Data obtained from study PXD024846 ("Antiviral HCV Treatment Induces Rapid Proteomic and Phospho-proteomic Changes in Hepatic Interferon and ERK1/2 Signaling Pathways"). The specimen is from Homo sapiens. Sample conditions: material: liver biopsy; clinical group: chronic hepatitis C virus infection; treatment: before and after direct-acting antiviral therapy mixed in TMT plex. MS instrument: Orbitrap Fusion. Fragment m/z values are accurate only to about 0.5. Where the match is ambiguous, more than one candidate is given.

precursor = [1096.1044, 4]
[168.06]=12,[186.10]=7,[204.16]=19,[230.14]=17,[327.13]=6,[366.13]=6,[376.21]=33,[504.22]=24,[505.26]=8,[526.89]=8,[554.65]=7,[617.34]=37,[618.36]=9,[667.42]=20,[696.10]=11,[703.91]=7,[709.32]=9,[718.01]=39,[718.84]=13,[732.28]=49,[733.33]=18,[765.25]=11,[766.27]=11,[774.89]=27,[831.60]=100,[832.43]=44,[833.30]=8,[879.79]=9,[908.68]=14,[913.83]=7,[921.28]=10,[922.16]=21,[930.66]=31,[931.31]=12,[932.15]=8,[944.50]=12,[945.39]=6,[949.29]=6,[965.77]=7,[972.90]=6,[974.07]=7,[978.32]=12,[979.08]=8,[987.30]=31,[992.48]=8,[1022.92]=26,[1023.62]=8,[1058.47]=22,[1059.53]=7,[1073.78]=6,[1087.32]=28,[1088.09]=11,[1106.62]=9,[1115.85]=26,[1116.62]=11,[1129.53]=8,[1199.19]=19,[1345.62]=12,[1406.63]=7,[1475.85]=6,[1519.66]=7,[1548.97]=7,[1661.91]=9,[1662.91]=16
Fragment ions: y1 at 376.21; y2 at 504.22; y2 isotope at 505.26; b5(2+) at 526.89; y3 at 617.34; y3 isotope at 618.36; b8(2+) at 667.42; b9(2+) at 718.01; y4 at 732.28; y4 isotope at 733.33; b10(2+) at 774.89; y5 or b11(2+) at 831.60; b13(2+) at 930.66; y6 at 944.50; y6 isotope at 945.39; b14(2+) at 987.30; b15(2+) at 1022.92; y7 at 1058.47; y7 isotope at 1059.53; b16(2+) at 1087.32; b17-18(2+) at 1106.62; b17(2+) at 1115.85; y8 at 1129.53; b19-98(2+) at 1199.19; y10 at 1345.62; y27-98(2+) at 1475.85; b11 at 1661.91
Best hit: [TMT6plex]-RK[TMT6plex]PVLPALTINPTIAEGPS[Phospho]PTSEGASEANLVDLQK[TMT6plex] [moderate] / [TMT6plex]-RK[TMT6plex]PVLPALTINPTIAEGPSPTS[Phospho]EGASEANLVDLQK[TMT6plex] [very weak] / [TMT6plex]-RK[TMT6plex]PVLPALTINPTIAEGPSPT[Phospho]SEGASEANLVDLQK[TMT6plex] [very weak] / [TMT6plex]-RK[TMT6plex]PVLPALTINPTIAEGPSPTSEGAS[Phospho]EANLVDLQK[TMT6plex] [very weak]
These differ only in where the modification sits.
Organism: Homo sapiens